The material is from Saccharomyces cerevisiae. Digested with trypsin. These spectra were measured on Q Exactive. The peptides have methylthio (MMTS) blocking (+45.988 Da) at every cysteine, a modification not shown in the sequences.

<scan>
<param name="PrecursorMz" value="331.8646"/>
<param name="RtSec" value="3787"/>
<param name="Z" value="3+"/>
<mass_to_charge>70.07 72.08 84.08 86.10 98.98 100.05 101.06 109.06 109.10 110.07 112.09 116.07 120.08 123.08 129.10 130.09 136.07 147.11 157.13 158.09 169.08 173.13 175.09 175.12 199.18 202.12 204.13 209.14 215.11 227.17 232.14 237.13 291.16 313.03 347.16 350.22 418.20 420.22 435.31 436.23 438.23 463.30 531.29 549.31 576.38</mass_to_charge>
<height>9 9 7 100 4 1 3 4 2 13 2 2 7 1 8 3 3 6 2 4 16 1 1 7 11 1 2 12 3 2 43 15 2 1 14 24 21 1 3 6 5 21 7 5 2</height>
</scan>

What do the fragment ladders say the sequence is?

The 3+ precursor at m/z 331.8646 corresponds to a neutral mass of 992.572 Da.

For the y series, read from the C-terminus and start from water plus a proton (19.018):
y1 175.12: +156.10 = R
y2 232.14: +57.02 = G
y3 347.16: +115.02 = perhaps D
y4 418.20: +71.04 = A
y5 531.29: +113.09 = L/I
Beyond the last y ion, up to the whole peptide (MH+): 462.29 = residues left unassigned

From the N-terminus, the b series, with one proton (1.007) as its origin:
b2 237.13: +236.12 = perhaps H + V (order unknown)
b3 350.22: +113.09 = L/I
b4 463.30: +113.08 = L/I
b5 576.38: +113.08 = L/I

Together the steps give [236.12]LLLA[115.02]GR, with each open stretch written as its mass. Mass does not tell L from I, so L stands for either.

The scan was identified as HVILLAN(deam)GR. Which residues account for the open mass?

The gap of 236.12 is HV, calculated 236.127.
The gap of 115.02 is N(deam), calculated 115.027.
The peptide's calculated mass is 992.577 Da.

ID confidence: 99%
Marked peaks:
72.08	imm V
86.10	imm L/I
110.07	imm H
112.09	imm R-NH3
158.09	y1-NH3
175.12	y1
199.18	IL-CO internal
209.14	a2
215.11	y2-NH3
227.17	IL internal
232.14	y2
237.13	b2
347.16	y3
350.22	b3
418.20	y4
435.31	a4
463.30	b4
531.29	y5
576.38	b5